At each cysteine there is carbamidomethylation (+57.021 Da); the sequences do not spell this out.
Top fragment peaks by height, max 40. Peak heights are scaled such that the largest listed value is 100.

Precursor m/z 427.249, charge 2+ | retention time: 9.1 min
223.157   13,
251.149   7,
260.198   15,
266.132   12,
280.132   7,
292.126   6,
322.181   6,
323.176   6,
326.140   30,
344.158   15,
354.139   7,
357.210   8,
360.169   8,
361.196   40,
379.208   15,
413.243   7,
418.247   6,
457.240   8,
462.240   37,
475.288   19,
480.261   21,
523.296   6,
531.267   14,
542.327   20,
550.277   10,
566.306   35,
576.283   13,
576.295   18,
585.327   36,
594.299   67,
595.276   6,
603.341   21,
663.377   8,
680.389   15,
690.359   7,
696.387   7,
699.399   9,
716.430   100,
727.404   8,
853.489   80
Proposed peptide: HLQTNLK - confident
PTMs: none
Molecular formula: C37H64N12O11
Calculated monoisotopic mass: 852.4818 Da
Explained intensity: 74%
Bonds covered: 5 of 6
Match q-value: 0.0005
Precursor neutral mass: 852.483 Da
Residues whose order the peaks leave open: L6-K7
Interpreted peaks: 223.157 -> a2; 251.149 -> b2; 260.198 -> y2; 344.158 -> QTN internal; 357.210 -> y3-NH3; 361.196 -> b3-H2O; 379.208 -> b3; 418.247 -> precursor-H2O^2; 457.240 -> LQTN internal; 462.240 -> b4-H2O; 475.288 -> y4; 480.261 -> b4; 566.306 -> a5; 576.283 -> b5-H2O; 585.327 -> y5-H2O; 594.299 -> b5; 603.341 -> y5; 690.359 -> b6-NH3; 699.399 -> y6-NH3; 716.430 -> y6; 853.489 -> precursor

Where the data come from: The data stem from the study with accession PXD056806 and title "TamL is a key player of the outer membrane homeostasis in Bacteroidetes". The biological source of the sample is Flavobacterium johnsoniae. Outer membrane or OMV proteins digested by FASP with trypsin; nanoLC (C18 Aurora 25 cm, 60 min gradient) on timsTOF Pro with DDA-PASEF. Conditions of this sample: medium: CYE medium. The enzyme used for digestion was trypsin. Measurements were performed with timsTOF Pro as the instrument.